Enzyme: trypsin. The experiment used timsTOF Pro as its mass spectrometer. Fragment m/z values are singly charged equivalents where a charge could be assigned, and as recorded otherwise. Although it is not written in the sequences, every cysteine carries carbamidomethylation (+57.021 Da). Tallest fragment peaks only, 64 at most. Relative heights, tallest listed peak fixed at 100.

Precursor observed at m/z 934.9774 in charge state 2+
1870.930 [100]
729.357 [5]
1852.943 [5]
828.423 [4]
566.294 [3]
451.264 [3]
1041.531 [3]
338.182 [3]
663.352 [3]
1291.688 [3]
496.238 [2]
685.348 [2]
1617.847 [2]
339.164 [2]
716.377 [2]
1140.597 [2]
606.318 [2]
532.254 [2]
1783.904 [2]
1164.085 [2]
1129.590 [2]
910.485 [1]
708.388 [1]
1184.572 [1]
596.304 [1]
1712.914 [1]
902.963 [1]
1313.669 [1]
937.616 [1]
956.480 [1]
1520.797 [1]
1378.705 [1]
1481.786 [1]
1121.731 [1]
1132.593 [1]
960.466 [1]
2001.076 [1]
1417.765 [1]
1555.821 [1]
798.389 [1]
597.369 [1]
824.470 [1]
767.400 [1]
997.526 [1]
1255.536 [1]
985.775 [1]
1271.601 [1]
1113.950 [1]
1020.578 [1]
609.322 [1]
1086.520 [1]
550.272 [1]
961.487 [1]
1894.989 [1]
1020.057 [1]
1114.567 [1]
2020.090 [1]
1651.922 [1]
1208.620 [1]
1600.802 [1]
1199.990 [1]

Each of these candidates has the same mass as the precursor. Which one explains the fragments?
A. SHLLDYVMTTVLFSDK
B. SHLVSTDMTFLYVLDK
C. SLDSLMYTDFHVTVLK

SHLLDYVMTTVLFSDK, choice A. For the b and y ions, the match counts are 12 for A, 2 for B and 0 for C.

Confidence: 99%
Peak labels:
m/z 338.182: b3
m/z 451.264: b4
m/z 496.238: y4
m/z 566.294: b5
m/z 609.322: y5
m/z 708.388: y6
m/z 729.357: b6
m/z 828.423: b7
m/z 910.485: y8
m/z 1041.531: y9
m/z 1140.597: y10
m/z 1520.797: b13